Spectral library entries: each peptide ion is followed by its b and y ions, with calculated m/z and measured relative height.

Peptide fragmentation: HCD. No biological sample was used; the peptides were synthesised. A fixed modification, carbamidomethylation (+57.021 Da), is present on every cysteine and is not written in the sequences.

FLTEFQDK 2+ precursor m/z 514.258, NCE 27
147.113; 2 "y1"
261.160; 33 "b2"
262.140; 4 "y2"
333.658; 1 "y5^2"
362.207; 4 "b3"
384.182; 4 "y6^2"
390.198; 4 "y3"
440.724; 2 "y7^2"
491.250; 1 "b4"
537.267; 17 "y4"
638.318; 1 "b5"
666.309; 12 "y5"
767.357; 100 "y6"
880.441; 10 "y7"

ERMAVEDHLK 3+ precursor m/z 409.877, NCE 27
143.579; 1 "b2^2"
147.113; 7 "y1"
199.132; 7 "y3^2"
209.099; 8 "b3^2"
244.618; 5 "b4^2"
256.645; 8 "y4^2"
260.197; 8 "y2"
286.151; 12 "b2"
294.152; 1 "b5^2"
321.166; 4 "y5^2"
370.701; 5 "y6^2"
397.256; 13 "y3"
406.219; 1 "y7^2"
417.191; 16 "b3"
484.716; 6 "b8^2"
488.229; 100 "b4"
512.283; 24 "y4"
541.258; 3 "b9^2"
549.790; 1 "y9^2"
587.297; 26 "b5"
641.325; 54 "y5"
716.340; 4 "b6"
740.394; 9 "y6"
811.431; 2 "y7"
831.367; 8 "b7"
968.425; 1 "b8"

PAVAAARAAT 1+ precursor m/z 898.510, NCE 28
169.097; 11 "b2"
268.166; 24 "b3"
339.203; 25 "b4"
410.240; 25 "b5"
418.241; 12 "y4"
481.277; 26 "b6"
489.278; 11 "y5"
637.378; 100 "b7"
708.415; 29 "b8"
779.452; 73 "b9"

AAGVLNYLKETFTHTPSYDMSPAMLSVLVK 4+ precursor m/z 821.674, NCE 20
143.081; 2 "b2"
147.113; 6 "y1"
200.103; 1 "b3"
246.181; 1 "y2"
299.171; 2 "b4"
359.265; 2 "y3"
412.255; 2 "b5"
458.334; 3 "y4"
479.294; 100 "y9^2"
522.810; 15 "y10^2"
545.366; 9 "y5"
658.450; 9 "y6"
689.362; 2 "b7"
703.681; 10 "b19^3"
727.375; 2 "y13^2"
742.371; 2 "y20^3"
747.361; 3 "b20^3"
773.407; 2 "b14^2"
776.372; 17 "b21^3"
789.490; 16 "y7"
802.446; 2 "b8"
819.417; 4 "y15^2"
823.930; 3 "b15^2"
832.402; 4 "b23^3"
860.527; 9 "y8"
915.973; 2 "b17^2"
942.787; 2 "b26^3"
957.580; 53 "y9"
997.505; 6 "b18^2"
1013.505; 3 "b28^3"
1044.612; 8 "y10"
1046.528; 4 "b29^3"
1047.871; 2 "y28^3"
1055.018; 39 "b19^2"
1120.538; 25 "b20^2"
1164.054; 44 "b21^2"
1248.099; 4 "b23^2"
1313.620; 2 "b24^2"

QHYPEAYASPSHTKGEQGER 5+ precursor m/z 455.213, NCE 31
175.119; 23 "y1"
263.624; 1 "b4^2"
266.125; 91 "b2"
328.145; 7 "b5^2"
347.841; 8 "y9^3"
361.183; 13 "y3"
363.664; 1 "b6^2"
376.851; 9 "y10^3"
402.204; 4 "y7^2"
409.202; 70 "y11^3"
429.188; 82 "b3"
438.213; 43 "y12^3"
452.728; 9 "y8^2"
461.892; 7 "y13^3"
489.242; 15 "y4"
516.246; 4 "y14^3"
521.257; 45 "y9^2"
526.241; 5 "b4"
552.258; 1 "b15^3"
564.773; 42 "y10^2"
613.300; 100 "y11^2"
618.284; 5 "y5"
655.283; 11 "b5"
656.816; 76 "y12^2"
675.306; 45 "y6"
692.334; 63 "y13^2"
726.321; 10 "b6"
773.866; 5 "y14^2"
803.401; 25 "y7"
904.448; 32 "y8"
1041.507; 4 "y9"
1128.539; 5 "y10"

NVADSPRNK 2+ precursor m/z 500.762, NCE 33
147.113; 5 "y1"
214.119; 24 "b2"
261.156; 1 "y2"
285.156; 5 "b3"
301.174; 3 "y5^2"
358.688; 2 "y6^2"
394.206; 10 "y7^2"
400.183; 1 "b4"
417.257; 1 "y3"
443.741; 4 "y8^2"
514.310; 10 "y4"
601.342; 34 "y5"
716.369; 29 "y6"
740.369; 1 "b7"
787.406; 100 "y7"
886.474; 2 "y8"